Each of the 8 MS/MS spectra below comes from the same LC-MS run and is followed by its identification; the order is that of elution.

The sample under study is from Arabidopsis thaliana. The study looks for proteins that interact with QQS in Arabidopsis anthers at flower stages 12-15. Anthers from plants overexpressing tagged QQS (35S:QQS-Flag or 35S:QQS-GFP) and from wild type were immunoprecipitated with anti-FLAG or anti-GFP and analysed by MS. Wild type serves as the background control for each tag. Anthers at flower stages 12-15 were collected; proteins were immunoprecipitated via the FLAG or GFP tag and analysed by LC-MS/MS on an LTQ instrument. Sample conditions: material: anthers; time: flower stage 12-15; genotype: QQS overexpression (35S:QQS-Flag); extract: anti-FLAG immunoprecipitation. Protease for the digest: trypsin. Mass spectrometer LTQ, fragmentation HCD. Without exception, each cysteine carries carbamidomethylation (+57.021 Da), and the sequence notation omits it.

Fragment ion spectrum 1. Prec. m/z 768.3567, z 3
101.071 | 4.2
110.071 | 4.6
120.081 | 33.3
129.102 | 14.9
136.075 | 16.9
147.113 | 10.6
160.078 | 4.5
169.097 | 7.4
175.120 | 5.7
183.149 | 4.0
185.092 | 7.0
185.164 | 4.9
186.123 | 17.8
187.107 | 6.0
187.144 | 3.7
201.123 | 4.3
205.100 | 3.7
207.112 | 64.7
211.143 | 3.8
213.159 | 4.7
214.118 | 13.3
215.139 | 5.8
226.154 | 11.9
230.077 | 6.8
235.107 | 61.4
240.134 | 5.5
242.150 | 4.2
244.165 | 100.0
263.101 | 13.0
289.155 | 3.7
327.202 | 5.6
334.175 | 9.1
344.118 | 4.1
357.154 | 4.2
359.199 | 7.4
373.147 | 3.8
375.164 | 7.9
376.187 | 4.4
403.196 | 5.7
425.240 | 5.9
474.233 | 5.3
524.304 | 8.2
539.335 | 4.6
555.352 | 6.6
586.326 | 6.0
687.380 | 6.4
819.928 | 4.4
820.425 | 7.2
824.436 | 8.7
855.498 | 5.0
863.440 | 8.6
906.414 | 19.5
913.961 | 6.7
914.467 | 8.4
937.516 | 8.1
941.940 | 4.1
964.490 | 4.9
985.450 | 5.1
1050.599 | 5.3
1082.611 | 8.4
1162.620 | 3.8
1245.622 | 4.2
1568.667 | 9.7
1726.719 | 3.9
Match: SFVSAPSSTYGDHFFSQVDPK, 90%
Chemical formula: C105H147N25O34
Organism: Arabidopsis thaliana
Annotated peaks:
101.071 | 4.2 "imm. Q"
110.071 | 4.6 "imm. H"
120.081 | 33.3 "imm. F"
129.102 | 14.9 "y1-H2O"
136.075 | 16.9 "imm. Y"
147.113 | 10.6 "y1"
160.078 | 4.5 "unassigned"
169.097 | 7.4 "AP internal"
175.120 | 5.7 "unassigned"
183.149 | 4.0 "unassigned"
185.092 | 7.0 "PS internal"
185.164 | 4.9 "unassigned"
186.123 | 17.8 "unassigned"
187.107 | 6.0 "VS internal"
187.144 | 3.7 "unassigned"
201.123 | 4.3 "unassigned"
205.100 | 3.7 "unassigned"
207.112 | 64.7 "a2"
211.143 | 3.8 "unassigned"
213.159 | 4.7 "unassigned"
214.118 | 13.3 "unassigned"
215.139 | 5.8 "unassigned"
226.154 | 11.9 "y2-H2O"
230.077 | 6.8 "unassigned"
235.107 | 61.4 "b2"
240.134 | 5.5 "unassigned"
242.150 | 4.2 "unassigned"
244.165 | 100.0 "y2"
263.101 | 13.0 "unassigned"
289.155 | 3.7 "unassigned"
327.202 | 5.6 "unassigned"
334.175 | 9.1 "b3"
344.118 | 4.1 "unassigned"
357.154 | 4.2 "unassigned"
359.199 | 7.4 "unassigned"
373.147 | 3.8 "unassigned"
375.164 | 7.9 "unassigned"
376.187 | 4.4 "unassigned"
403.196 | 5.7 "b4-H2O"
425.240 | 5.9 "unassigned"
474.233 | 5.3 "b5-H2O"
524.304 | 8.2 "unassigned"
539.335 | 4.6 "unassigned"
555.352 | 6.6 "unassigned"
586.326 | 6.0 "y5"
687.380 | 6.4 "unassigned"
819.928 | 4.4 "unassigned"
820.425 | 7.2 "y7"
824.436 | 8.7 "unassigned"
855.498 | 5.0 "unassigned"
863.440 | 8.6 "unassigned"
906.414 | 19.5 "y16(2+)"
913.961 | 6.7 "unassigned"
914.467 | 8.4 "unassigned"
937.516 | 8.1 "unassigned"
941.940 | 4.1 "y17(2+)"
964.490 | 4.9 "unassigned"
985.450 | 5.1 "y18(2+)"
1050.599 | 5.3 "unassigned"
1082.611 | 8.4 "unassigned"
1162.620 | 3.8 "unassigned"
1245.622 | 4.2 "unassigned"
1568.667 | 9.7 "unassigned"
1726.719 | 3.9 "unassigned"

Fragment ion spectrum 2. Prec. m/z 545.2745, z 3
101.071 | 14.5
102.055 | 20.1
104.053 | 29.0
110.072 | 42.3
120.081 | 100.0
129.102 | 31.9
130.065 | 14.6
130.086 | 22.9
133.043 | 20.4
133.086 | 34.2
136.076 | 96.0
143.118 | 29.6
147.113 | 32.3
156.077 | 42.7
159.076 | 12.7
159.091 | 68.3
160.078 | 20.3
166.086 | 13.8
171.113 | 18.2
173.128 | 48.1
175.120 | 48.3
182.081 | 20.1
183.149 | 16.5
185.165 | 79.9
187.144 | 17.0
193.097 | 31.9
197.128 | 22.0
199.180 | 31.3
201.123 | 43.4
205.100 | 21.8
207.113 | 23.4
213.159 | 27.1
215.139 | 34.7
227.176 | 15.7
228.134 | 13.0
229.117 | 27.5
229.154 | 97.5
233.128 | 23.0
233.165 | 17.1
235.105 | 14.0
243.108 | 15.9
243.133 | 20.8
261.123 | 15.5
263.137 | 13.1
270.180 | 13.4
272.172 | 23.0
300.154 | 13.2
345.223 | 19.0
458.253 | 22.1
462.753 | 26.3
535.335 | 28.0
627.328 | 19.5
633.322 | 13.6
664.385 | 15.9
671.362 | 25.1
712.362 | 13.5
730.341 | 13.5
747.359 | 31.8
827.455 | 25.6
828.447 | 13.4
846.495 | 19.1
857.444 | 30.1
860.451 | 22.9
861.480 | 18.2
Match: TTALQCVLNTDIER, 90%
Chemical formula: C67H116N20O25S
Annotated peaks:
101.071 | 14.5 "imm. Q"
102.055 | 20.1 "imm. E"
104.053 | 29.0 "unassigned"
110.072 | 42.3 "unassigned"
120.081 | 100.0 "unassigned"
129.102 | 31.9 "unassigned"
130.065 | 14.6 "unassigned"
130.086 | 22.9 "unassigned"
133.043 | 20.4 "imm. C(cam)"
133.086 | 34.2 "unassigned"
136.076 | 96.0 "unassigned"
143.118 | 29.6 "unassigned"
147.113 | 32.3 "unassigned"
156.077 | 42.7 "unassigned"
159.076 | 12.7 "unassigned"
159.091 | 68.3 "unassigned"
160.078 | 20.3 "unassigned"
166.086 | 13.8 "unassigned"
171.113 | 18.2 "unassigned"
173.128 | 48.1 "unassigned"
175.120 | 48.3 "y1"
182.081 | 20.1 "unassigned"
183.149 | 16.5 "unassigned"
185.165 | 79.9 "unassigned"
187.144 | 17.0 "unassigned"
193.097 | 31.9 "unassigned"
197.128 | 22.0 "unassigned"
199.180 | 31.3 "unassigned"
201.123 | 43.4 "unassigned"
205.100 | 21.8 "unassigned"
207.113 | 23.4 "unassigned"
213.159 | 27.1 "unassigned"
215.139 | 34.7 "unassigned"
227.176 | 15.7 "unassigned"
228.134 | 13.0 "unassigned"
229.117 | 27.5 "unassigned"
229.154 | 97.5 "unassigned"
233.128 | 23.0 "unassigned"
233.165 | 17.1 "unassigned"
235.105 | 14.0 "unassigned"
243.108 | 15.9 "unassigned"
243.133 | 20.8 "unassigned"
261.123 | 15.5 "unassigned"
263.137 | 13.1 "unassigned"
270.180 | 13.4 "unassigned"
272.172 | 23.0 "unassigned"
300.154 | 13.2 "unassigned"
345.223 | 19.0 "unassigned"
458.253 | 22.1 "unassigned"
462.753 | 26.3 "unassigned"
535.335 | 28.0 "unassigned"
627.328 | 19.5 "unassigned"
633.322 | 13.6 "y5"
664.385 | 15.9 "unassigned"
671.362 | 25.1 "unassigned"
712.362 | 13.5 "unassigned"
730.341 | 13.5 "y6-NH3"
747.359 | 31.8 "y6"
827.455 | 25.6 "unassigned"
828.447 | 13.4 "unassigned"
846.495 | 19.1 "unassigned"
857.444 | 30.1 "unassigned"
860.451 | 22.9 "y7"
861.480 | 18.2 "unassigned"

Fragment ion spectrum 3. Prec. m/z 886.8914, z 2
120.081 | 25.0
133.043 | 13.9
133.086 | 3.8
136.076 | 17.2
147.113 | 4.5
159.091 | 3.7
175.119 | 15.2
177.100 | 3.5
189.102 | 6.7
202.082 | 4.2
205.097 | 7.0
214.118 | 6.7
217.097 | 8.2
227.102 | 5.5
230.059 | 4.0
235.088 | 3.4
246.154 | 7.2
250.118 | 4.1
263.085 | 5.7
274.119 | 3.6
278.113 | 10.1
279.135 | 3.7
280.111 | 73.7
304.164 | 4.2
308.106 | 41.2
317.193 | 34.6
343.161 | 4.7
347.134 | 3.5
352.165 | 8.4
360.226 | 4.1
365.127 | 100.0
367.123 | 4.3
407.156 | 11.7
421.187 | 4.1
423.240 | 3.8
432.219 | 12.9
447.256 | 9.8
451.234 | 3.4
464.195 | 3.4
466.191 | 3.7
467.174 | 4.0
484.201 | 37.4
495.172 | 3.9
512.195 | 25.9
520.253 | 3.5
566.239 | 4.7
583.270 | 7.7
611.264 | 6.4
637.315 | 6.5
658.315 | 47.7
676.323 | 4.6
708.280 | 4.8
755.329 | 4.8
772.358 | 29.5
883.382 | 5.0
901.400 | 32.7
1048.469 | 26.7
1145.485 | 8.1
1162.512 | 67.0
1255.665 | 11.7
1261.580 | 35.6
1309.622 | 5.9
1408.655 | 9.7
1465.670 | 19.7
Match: CFGFVNFENPEDAAR, 99%
Chemical formula: C78H109N21O25S
Annotated peaks:
120.081 | 25.0 "imm. F"
133.043 | 13.9 "a1"
133.086 | 3.8 "unassigned"
136.076 | 17.2 "unassigned"
147.113 | 4.5 "unassigned"
159.091 | 3.7 "unassigned"
175.119 | 15.2 "y1"
177.100 | 3.5 "FG-CO internal"
189.102 | 6.7 "unassigned"
202.082 | 4.2 "unassigned"
205.097 | 7.0 "FG internal"
214.118 | 6.7 "VN internal"
217.097 | 8.2 "unassigned"
227.102 | 5.5 "PE internal"
230.059 | 4.0 "unassigned"
235.088 | 3.4 "unassigned"
246.154 | 7.2 "y2"
250.118 | 4.1 "unassigned"
263.085 | 5.7 "unassigned"
274.119 | 3.6 "unassigned"
278.113 | 10.1 "unassigned"
279.135 | 3.7 "unassigned"
280.111 | 73.7 "a2"
304.164 | 4.2 "GFV internal"
308.106 | 41.2 "b2"
317.193 | 34.6 "y3"
343.161 | 4.7 "unassigned"
347.134 | 3.5 "unassigned"
352.165 | 8.4 "FGF internal"
360.226 | 4.1 "unassigned"
365.127 | 100.0 "b3"
367.123 | 4.3 "unassigned"
407.156 | 11.7 "unassigned"
421.187 | 4.1 "unassigned"
423.240 | 3.8 "unassigned"
432.219 | 12.9 "y4"
447.256 | 9.8 "unassigned"
451.234 | 3.4 "FGFV internal"
464.195 | 3.4 "unassigned"
466.191 | 3.7 "unassigned"
467.174 | 4.0 "unassigned"
484.201 | 37.4 "a4"
495.172 | 3.9 "unassigned"
512.195 | 25.9 "b4"
520.253 | 3.5 "unassigned"
566.239 | 4.7 "unassigned"
583.270 | 7.7 "a5"
611.264 | 6.4 "b5"
637.315 | 6.5 "unassigned"
658.315 | 47.7 "y6"
676.323 | 4.6 "unassigned"
708.280 | 4.8 "b6-NH3"
755.329 | 4.8 "y7-NH3"
772.358 | 29.5 "y7"
883.382 | 5.0 "y8-H2O"
901.400 | 32.7 "y8"
1048.469 | 26.7 "y9"
1145.485 | 8.1 "y10-NH3"
1162.512 | 67.0 "y10"
1255.665 | 11.7 "unassigned"
1261.580 | 35.6 "y11"
1309.622 | 5.9 "unassigned"
1408.655 | 9.7 "y12"
1465.670 | 19.7 "y13"

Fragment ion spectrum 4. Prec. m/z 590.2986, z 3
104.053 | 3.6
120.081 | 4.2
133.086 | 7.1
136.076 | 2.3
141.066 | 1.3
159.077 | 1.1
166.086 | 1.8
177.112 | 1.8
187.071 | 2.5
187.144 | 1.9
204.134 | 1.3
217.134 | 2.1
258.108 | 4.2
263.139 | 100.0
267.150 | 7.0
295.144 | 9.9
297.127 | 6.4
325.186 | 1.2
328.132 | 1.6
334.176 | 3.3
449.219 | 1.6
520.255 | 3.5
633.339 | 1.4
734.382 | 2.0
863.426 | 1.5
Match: ADAIYSATLETIANMGK, 90%
Chemical formula: C76H125N19O27S
Organism: Arabidopsis thaliana
Annotated peaks:
104.053 | 3.6 "imm. M"
120.081 | 4.2 "unassigned"
133.086 | 7.1 "unassigned"
136.076 | 2.3 "imm. Y"
141.066 | 1.3 "unassigned"
159.077 | 1.1 "a2"
166.086 | 1.8 "unassigned"
177.112 | 1.8 "unassigned"
187.071 | 2.5 "b2"
187.144 | 1.9 "unassigned"
204.134 | 1.3 "y2"
217.134 | 2.1 "unassigned"
258.108 | 4.2 "b3"
263.139 | 100.0 "unassigned"
267.150 | 7.0 "unassigned"
295.144 | 9.9 "unassigned"
297.127 | 6.4 "unassigned"
325.186 | 1.2 "unassigned"
328.132 | 1.6 "unassigned"
334.176 | 3.3 "unassigned"
449.219 | 1.6 "y4"
520.255 | 3.5 "y5"
633.339 | 1.4 "y6"
734.382 | 2.0 "y7"
863.426 | 1.5 "y8"

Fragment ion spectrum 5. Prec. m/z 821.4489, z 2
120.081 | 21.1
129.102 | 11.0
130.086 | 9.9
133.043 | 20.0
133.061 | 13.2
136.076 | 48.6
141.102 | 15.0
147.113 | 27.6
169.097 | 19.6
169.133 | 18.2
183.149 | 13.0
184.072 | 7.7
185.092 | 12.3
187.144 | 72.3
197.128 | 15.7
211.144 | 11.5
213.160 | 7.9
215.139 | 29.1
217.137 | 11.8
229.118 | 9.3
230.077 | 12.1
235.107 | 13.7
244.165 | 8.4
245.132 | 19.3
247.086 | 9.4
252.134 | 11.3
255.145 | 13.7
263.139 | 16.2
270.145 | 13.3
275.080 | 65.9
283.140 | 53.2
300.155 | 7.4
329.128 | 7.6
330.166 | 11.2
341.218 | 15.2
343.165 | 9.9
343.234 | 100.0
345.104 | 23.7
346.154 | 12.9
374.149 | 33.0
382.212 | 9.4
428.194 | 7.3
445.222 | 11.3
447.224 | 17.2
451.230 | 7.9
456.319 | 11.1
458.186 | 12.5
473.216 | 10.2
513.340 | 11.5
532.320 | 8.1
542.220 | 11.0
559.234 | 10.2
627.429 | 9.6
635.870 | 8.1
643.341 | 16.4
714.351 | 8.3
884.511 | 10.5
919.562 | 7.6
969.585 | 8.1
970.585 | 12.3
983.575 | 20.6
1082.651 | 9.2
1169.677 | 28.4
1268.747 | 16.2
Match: GGCVVSVVEELGIPVK, 99%
Chemical formula: C72H124N18O23S
Annotated peaks:
120.081 | 21.1 "unassigned"
129.102 | 11.0 "y1-H2O"
130.086 | 9.9 "y1-NH3"
133.043 | 20.0 "imm. C(cam)"
133.061 | 13.2 "unassigned"
136.076 | 48.6 "unassigned"
141.102 | 15.0 "unassigned"
147.113 | 27.6 "y1"
169.097 | 19.6 "unassigned"
169.133 | 18.2 "unassigned"
183.149 | 13.0 "unassigned"
184.072 | 7.7 "unassigned"
185.092 | 12.3 "unassigned"
187.144 | 72.3 "unassigned"
197.128 | 15.7 "unassigned"
211.144 | 11.5 "unassigned"
213.160 | 7.9 "unassigned"
215.139 | 29.1 "unassigned"
217.137 | 11.8 "unassigned"
229.118 | 9.3 "unassigned"
230.077 | 12.1 "unassigned"
235.107 | 13.7 "unassigned"
244.165 | 8.4 "unassigned"
245.132 | 19.3 "unassigned"
247.086 | 9.4 "a3"
252.134 | 11.3 "unassigned"
255.145 | 13.7 "unassigned"
263.139 | 16.2 "unassigned"
270.145 | 13.3 "unassigned"
275.080 | 65.9 "b3"
283.140 | 53.2 "unassigned"
300.155 | 7.4 "ELG internal"
329.128 | 7.6 "unassigned"
330.166 | 11.2 "unassigned"
341.218 | 15.2 "unassigned"
343.165 | 9.9 "unassigned"
343.234 | 100.0 "y3"
345.104 | 23.7 "unassigned"
346.154 | 12.9 "a4"
374.149 | 33.0 "b4"
382.212 | 9.4 "unassigned"
428.194 | 7.3 "unassigned"
445.222 | 11.3 "a5"
447.224 | 17.2 "unassigned"
451.230 | 7.9 "unassigned"
456.319 | 11.1 "y4"
458.186 | 12.5 "unassigned"
473.216 | 10.2 "b5"
513.340 | 11.5 "y5"
532.320 | 8.1 "unassigned"
542.220 | 11.0 "unassigned"
559.234 | 10.2 "unassigned"
627.429 | 9.6 "unassigned"
635.870 | 8.1 "unassigned"
643.341 | 16.4 "unassigned"
714.351 | 8.3 "unassigned"
884.511 | 10.5 "y8"
919.562 | 7.6 "unassigned"
969.585 | 8.1 "unassigned"
970.585 | 12.3 "unassigned"
983.575 | 20.6 "y9"
1082.651 | 9.2 "y10"
1169.677 | 28.4 "y11"
1268.747 | 16.2 "y12"

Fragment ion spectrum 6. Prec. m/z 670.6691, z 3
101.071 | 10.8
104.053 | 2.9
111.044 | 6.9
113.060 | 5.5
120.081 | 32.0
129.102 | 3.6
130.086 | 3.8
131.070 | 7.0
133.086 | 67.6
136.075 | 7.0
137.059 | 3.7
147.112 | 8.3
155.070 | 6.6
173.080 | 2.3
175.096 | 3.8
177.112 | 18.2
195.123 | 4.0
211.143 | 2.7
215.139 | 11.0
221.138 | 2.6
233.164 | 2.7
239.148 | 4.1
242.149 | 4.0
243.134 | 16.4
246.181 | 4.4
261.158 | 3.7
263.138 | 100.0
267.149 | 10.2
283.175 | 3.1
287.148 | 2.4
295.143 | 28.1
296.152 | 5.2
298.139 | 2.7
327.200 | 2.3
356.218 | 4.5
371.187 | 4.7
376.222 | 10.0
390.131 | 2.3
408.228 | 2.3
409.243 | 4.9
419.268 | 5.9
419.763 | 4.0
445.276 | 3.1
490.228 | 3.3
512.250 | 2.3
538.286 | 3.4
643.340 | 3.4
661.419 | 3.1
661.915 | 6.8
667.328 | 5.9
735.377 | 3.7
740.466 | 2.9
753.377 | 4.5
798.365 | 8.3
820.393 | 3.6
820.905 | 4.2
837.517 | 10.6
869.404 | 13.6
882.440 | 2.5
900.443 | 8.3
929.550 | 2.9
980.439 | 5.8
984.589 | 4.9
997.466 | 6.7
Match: IEQPPTSFLQAMEEYVK, 99%
Chemical formula: C91H140N20O29S
Annotated peaks:
101.071 | 10.8 "imm. Q"
104.053 | 2.9 "imm. M"
111.044 | 6.9 "unassigned"
113.060 | 5.5 "unassigned"
120.081 | 32.0 "imm. F"
129.102 | 3.6 "y1-H2O"
130.086 | 3.8 "y1-NH3"
131.070 | 7.0 "unassigned"
133.086 | 67.6 "unassigned"
136.075 | 7.0 "imm. Y"
137.059 | 3.7 "unassigned"
147.112 | 8.3 "y1"
155.070 | 6.6 "unassigned"
173.080 | 2.3 "unassigned"
175.096 | 3.8 "unassigned"
177.112 | 18.2 "unassigned"
195.123 | 4.0 "unassigned"
211.143 | 2.7 "unassigned"
215.139 | 11.0 "a2"
221.138 | 2.6 "unassigned"
233.164 | 2.7 "unassigned"
239.148 | 4.1 "unassigned"
242.149 | 4.0 "unassigned"
243.134 | 16.4 "b2"
246.181 | 4.4 "y2"
261.158 | 3.7 "unassigned"
263.138 | 100.0 "unassigned"
267.149 | 10.2 "unassigned"
283.175 | 3.1 "unassigned"
287.148 | 2.4 "unassigned"
295.143 | 28.1 "unassigned"
296.152 | 5.2 "unassigned"
298.139 | 2.7 "unassigned"
327.200 | 2.3 "unassigned"
356.218 | 4.5 "unassigned"
371.187 | 4.7 "b3"
376.222 | 10.0 "unassigned"
390.131 | 2.3 "MEE internal"
408.228 | 2.3 "unassigned"
409.243 | 4.9 "y3"
419.268 | 5.9 "unassigned"
419.763 | 4.0 "unassigned"
445.276 | 3.1 "unassigned"
490.228 | 3.3 "y8-H2O(2+)"
512.250 | 2.3 "unassigned"
538.286 | 3.4 "y4"
643.340 | 3.4 "PPTSFL internal"
661.419 | 3.1 "unassigned"
661.915 | 6.8 "unassigned"
667.328 | 5.9 "y5"
735.377 | 3.7 "unassigned"
740.466 | 2.9 "unassigned"
753.377 | 4.5 "b7"
798.365 | 8.3 "y6"
820.393 | 3.6 "unassigned"
820.905 | 4.2 "unassigned"
837.517 | 10.6 "unassigned"
869.404 | 13.6 "y7"
882.440 | 2.5 "b8-H2O"
900.443 | 8.3 "b8"
929.550 | 2.9 "unassigned"
980.439 | 5.8 "y8-NH3"
984.589 | 4.9 "unassigned"
997.466 | 6.7 "y8"

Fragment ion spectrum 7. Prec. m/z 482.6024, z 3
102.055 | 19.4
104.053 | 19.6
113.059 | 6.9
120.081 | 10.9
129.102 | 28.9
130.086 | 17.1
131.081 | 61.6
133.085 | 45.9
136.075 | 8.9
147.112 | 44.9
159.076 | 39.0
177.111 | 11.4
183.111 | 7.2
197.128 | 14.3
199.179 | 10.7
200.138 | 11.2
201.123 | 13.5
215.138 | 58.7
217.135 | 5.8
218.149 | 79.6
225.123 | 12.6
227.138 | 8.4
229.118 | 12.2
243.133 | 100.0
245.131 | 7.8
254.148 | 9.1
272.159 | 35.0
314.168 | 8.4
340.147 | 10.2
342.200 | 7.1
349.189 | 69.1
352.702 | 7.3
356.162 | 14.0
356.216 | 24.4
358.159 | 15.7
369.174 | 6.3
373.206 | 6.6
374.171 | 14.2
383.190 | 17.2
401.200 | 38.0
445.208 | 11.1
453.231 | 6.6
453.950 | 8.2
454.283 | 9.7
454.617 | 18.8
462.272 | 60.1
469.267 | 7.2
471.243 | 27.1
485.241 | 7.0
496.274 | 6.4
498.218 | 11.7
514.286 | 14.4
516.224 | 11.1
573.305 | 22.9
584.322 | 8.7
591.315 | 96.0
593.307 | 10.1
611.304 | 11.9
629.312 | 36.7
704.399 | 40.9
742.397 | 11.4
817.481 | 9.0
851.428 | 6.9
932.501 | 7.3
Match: SALELDLLEIMAK, 99%
Chemical formula: C64H112N14O21S
Organism: Arabidopsis thaliana
Annotated peaks:
102.055 | 19.4 "imm. E"
104.053 | 19.6 "imm. M"
113.059 | 6.9 "unassigned"
120.081 | 10.9 "unassigned"
129.102 | 28.9 "y1-H2O"
130.086 | 17.1 "y1-NH3"
131.081 | 61.6 "a2"
133.085 | 45.9 "unassigned"
136.075 | 8.9 "unassigned"
147.112 | 44.9 "y1"
159.076 | 39.0 "b2"
177.111 | 11.4 "unassigned"
183.111 | 7.2 "unassigned"
197.128 | 14.3 "unassigned"
199.179 | 10.7 "unassigned"
200.138 | 11.2 "y2-H2O"
201.123 | 13.5 "y2-NH3"
215.138 | 58.7 "LE-CO internal"
217.135 | 5.8 "IM-CO internal"
218.149 | 79.6 "y2"
225.123 | 12.6 "LE-H2O internal"
227.138 | 8.4 "unassigned"
229.118 | 12.2 "LD internal"
243.133 | 100.0 "LE internal"
245.131 | 7.8 "IM internal"
254.148 | 9.1 "b3-H2O"
272.159 | 35.0 "b3"
314.168 | 8.4 "ALE internal"
340.147 | 10.2 "ELD-H2O internal"
342.200 | 7.1 "LDL internal"
349.189 | 69.1 "y3"
352.702 | 7.3 "y6(2+)"
356.162 | 14.0 "EIM-H2O internal"
356.216 | 24.4 "LEL internal"
358.159 | 15.7 "ELD internal"
369.174 | 6.3 "unassigned"
373.206 | 6.6 "a4"
374.171 | 14.2 "EIM internal"
383.190 | 17.2 "b4-H2O"
401.200 | 38.0 "b4"
445.208 | 11.1 "EIMA internal"
453.231 | 6.6 "unassigned"
453.950 | 8.2 "unassigned"
454.283 | 9.7 "unassigned"
454.617 | 18.8 "unassigned"
462.272 | 60.1 "y4"
469.267 | 7.2 "unassigned"
471.243 | 27.1 "LELD internal"
485.241 | 7.0 "unassigned"
496.274 | 6.4 "b5-H2O"
498.218 | 11.7 "unassigned"
514.286 | 14.4 "b5"
516.224 | 11.1 "unassigned"
573.305 | 22.9 "y5-H2O"
584.322 | 8.7 "unassigned"
591.315 | 96.0 "y5"
593.307 | 10.1 "unassigned"
611.304 | 11.9 "b6-H2O"
629.312 | 36.7 "b6"
704.399 | 40.9 "y6"
742.397 | 11.4 "b7"
817.481 | 9.0 "y7"
851.428 | 6.9 "unassigned"
932.501 | 7.3 "y8"

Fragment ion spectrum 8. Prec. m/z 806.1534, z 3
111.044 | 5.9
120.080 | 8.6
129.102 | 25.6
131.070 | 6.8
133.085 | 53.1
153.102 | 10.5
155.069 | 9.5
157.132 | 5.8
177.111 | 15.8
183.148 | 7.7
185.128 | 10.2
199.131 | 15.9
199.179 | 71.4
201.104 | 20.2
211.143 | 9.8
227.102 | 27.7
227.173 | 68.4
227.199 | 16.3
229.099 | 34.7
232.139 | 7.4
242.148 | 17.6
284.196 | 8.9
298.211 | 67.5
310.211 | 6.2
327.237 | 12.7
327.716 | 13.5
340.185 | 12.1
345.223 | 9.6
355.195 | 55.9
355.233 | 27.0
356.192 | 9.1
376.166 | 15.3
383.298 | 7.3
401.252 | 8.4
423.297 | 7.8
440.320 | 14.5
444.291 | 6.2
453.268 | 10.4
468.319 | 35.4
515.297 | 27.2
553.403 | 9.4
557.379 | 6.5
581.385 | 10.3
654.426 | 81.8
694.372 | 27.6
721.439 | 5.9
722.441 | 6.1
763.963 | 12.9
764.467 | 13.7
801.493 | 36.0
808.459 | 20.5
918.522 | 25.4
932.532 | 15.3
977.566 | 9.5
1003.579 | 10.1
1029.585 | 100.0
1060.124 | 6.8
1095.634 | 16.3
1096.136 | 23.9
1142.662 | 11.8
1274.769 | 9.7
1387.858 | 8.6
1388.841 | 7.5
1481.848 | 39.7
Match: LIALGLPEKPLELPMFPLVLGR, 99%
Chemical formula: C116H194N26O27S
Organism: Arabidopsis thaliana
Annotated peaks:
111.044 | 5.9 "unassigned"
120.080 | 8.6 "imm. F"
129.102 | 25.6 "unassigned"
131.070 | 6.8 "unassigned"
133.085 | 53.1 "unassigned"
153.102 | 10.5 "unassigned"
155.069 | 9.5 "unassigned"
157.132 | 5.8 "IA-CO internal"
177.111 | 15.8 "unassigned"
183.148 | 7.7 "LP-CO internal"
185.128 | 10.2 "IA internal"
199.131 | 15.9 "unassigned"
199.179 | 71.4 "a2"
201.104 | 20.2 "PM-CO internal"
211.143 | 9.8 "LP internal"
227.102 | 27.7 "PE internal"
227.173 | 68.4 "b2"
227.199 | 16.3 "unassigned"
229.099 | 34.7 "PM internal"
232.139 | 7.4 "y2"
242.148 | 17.6 "ALG internal"
284.196 | 8.9 "LGL internal"
298.211 | 67.5 "b3"
310.211 | 6.2 "PLV internal"
327.237 | 12.7 "unassigned"
327.716 | 13.5 "y6(2+)"
340.185 | 12.1 "LPE internal"
345.223 | 9.6 "y3"
355.195 | 55.9 "PEK internal"
355.233 | 27.0 "IALG internal"
356.192 | 9.1 "unassigned"
376.166 | 15.3 "PMF internal"
383.298 | 7.3 "unassigned"
401.252 | 8.4 "y7(2+)"
423.297 | 7.8 "PLVL internal"
440.320 | 14.5 "a5"
444.291 | 6.2 "y4"
453.268 | 10.4 "PLEL internal"
468.319 | 35.4 "b5"
515.297 | 27.2 "y9(2+)"
553.403 | 9.4 "unassigned"
557.379 | 6.5 "y5"
581.385 | 10.3 "unassigned"
654.426 | 81.8 "y6"
694.372 | 27.6 "PEKPLE internal"
721.439 | 5.9 "unassigned"
722.441 | 6.1 "unassigned"
763.963 | 12.9 "unassigned"
764.467 | 13.7 "unassigned"
801.493 | 36.0 "y7"
808.459 | 20.5 "unassigned"
918.522 | 25.4 "y16(2+)"
932.532 | 15.3 "y8"
977.566 | 9.5 "unassigned"
1003.579 | 10.1 "y18(2+)"
1029.585 | 100.0 "y9"
1060.124 | 6.8 "y19(2+)"
1095.634 | 16.3 "y20(2+)"
1096.136 | 23.9 "y20(2+) M+1"
1142.662 | 11.8 "y10"
1274.769 | 9.7 "b12"
1387.858 | 8.6 "b13"
1388.841 | 7.5 "unassigned"
1481.848 | 39.7 "y13"